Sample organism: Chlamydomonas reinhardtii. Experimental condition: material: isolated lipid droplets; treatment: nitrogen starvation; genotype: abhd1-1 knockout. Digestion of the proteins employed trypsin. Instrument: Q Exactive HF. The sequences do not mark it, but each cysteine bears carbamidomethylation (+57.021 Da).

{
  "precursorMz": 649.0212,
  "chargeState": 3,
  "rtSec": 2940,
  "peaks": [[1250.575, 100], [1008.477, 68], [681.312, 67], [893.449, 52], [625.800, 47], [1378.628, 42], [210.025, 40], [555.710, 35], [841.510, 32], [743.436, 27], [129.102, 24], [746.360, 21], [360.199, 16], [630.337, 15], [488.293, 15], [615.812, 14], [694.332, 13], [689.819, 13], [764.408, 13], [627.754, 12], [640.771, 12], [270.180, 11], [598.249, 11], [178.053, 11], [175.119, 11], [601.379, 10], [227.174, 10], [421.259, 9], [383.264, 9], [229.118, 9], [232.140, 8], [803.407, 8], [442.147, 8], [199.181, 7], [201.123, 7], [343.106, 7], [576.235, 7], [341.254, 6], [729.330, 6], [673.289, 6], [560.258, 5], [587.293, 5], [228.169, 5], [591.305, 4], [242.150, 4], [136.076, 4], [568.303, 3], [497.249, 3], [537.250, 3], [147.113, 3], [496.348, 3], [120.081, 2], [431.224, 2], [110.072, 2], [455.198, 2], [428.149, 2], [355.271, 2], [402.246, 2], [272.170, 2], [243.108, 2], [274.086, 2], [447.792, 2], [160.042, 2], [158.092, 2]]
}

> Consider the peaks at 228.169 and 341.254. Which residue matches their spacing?
Here the gap is 113.085, a match for leucine or isoleucine (L/I) with its residue mass of 113.084.

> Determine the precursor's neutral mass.
The calculation (m/z − 1.00728) × 3 returns 1944.042 Da.

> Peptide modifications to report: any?
Reportable modification: yes; dioxidation on M11.

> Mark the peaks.
ion	m/z
y1-NH3	158.092
y1	175.119
internal LL-CO	199.181
internal LL	227.174
b2	228.169
y2	232.140
internal IQ	242.150
internal QN	243.108
b3	341.254
internal KLL	355.271
y3	360.199
y4	488.293
y9-NH3++	560.258
y5	601.379
y10++	625.800
y11-NH3++	681.312
y11++	689.819
y12++	746.360
y6	764.408
y7	893.449
y8	1008.477
y10	1250.575
y11	1378.628

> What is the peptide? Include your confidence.
VKLLIQNQDEM(diox)IKQGR
Match probability: 90%